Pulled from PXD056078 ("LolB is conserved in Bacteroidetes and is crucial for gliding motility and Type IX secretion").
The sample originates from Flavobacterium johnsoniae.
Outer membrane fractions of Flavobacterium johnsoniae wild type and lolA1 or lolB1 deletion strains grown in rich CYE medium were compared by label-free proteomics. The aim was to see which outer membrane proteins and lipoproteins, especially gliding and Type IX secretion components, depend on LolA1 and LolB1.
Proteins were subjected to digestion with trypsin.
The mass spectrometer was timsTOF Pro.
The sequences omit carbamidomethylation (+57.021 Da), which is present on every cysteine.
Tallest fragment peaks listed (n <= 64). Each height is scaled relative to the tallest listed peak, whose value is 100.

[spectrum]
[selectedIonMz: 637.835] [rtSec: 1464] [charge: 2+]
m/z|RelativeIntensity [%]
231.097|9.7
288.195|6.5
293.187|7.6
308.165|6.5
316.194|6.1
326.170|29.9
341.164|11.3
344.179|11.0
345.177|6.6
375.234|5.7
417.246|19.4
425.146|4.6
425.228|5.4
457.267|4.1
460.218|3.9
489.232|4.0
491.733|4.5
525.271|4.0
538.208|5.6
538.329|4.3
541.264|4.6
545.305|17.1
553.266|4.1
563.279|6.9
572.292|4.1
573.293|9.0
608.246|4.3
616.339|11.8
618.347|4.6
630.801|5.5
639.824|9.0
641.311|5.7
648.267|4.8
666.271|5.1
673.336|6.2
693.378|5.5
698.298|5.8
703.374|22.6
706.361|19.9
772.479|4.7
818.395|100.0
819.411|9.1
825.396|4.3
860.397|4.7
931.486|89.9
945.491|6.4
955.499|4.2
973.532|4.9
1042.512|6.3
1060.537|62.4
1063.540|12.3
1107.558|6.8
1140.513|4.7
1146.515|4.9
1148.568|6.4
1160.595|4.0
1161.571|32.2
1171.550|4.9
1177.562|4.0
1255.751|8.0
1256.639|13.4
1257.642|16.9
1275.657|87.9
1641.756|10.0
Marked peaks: 417.246 y3 +EIR, 545.305 y4 +Q, 616.339 y5 +A, 703.374 y6 +S, 818.395 y7 +D, 931.486 y8 +I, 1060.537 y9 +E, 1161.571 y10 +T, 344.179 b3 +ITE, 457.267 b4 +I, 572.292 b5 +D, 1042.512 y9-H2O, 326.170 b3-H2O, 641.311 b6-H2O, 231.097 TE internal
Proposed sequence: ITEIDSAQEIR
Confidence: 99%
Mods: none
Elemental formula: C53H91N15O21
Theoretical neutral mass: 1273.6514 Da
Organism: Flavobacterium johnsoniae